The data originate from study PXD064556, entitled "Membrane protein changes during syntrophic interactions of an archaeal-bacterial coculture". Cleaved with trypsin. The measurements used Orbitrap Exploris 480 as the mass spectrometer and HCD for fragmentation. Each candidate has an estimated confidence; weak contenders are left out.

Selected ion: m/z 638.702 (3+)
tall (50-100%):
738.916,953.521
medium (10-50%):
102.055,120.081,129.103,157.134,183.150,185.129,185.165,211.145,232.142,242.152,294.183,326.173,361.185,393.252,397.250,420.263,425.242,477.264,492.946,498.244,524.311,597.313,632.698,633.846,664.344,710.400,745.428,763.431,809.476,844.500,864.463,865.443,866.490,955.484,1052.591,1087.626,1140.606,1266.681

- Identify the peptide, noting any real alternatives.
  QPIVPLDVVSGVLVHEGR [almost certain, 99%]

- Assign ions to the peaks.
  953.521 = y9, 738.916 = y14(2+), 710.400 = y6, 866.490 = y8, 597.313 = y5, 498.244 = y4, 844.500 = b8-H2O, 1052.591 = y10, 745.428 = b7-H2O, 326.173 = internal-PLD, 632.698 = precursor-H2O(3+), 425.242 = internal-VPLD, 183.150 = internal-PI-CO, 633.846 = y12(2+), 477.264 = y9(2+), 1087.626 = b11-H2O, 524.311 = internal-PLDVV, 1266.681 = y12, 211.145 = internal-PI, 102.055 = imm(E), 420.263 = b4-H2O, 232.142 = y2, 361.185 = y3

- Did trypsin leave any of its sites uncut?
  Missed sites: 0.

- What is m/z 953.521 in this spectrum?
  You are looking at y9 at m/z 953.521, which corresponds to the last 9 residues (SGVLVHEGR), charge 1+.

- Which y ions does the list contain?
  y2, y3, y4, y5, y6, y8, y9, y10, y12 and y14.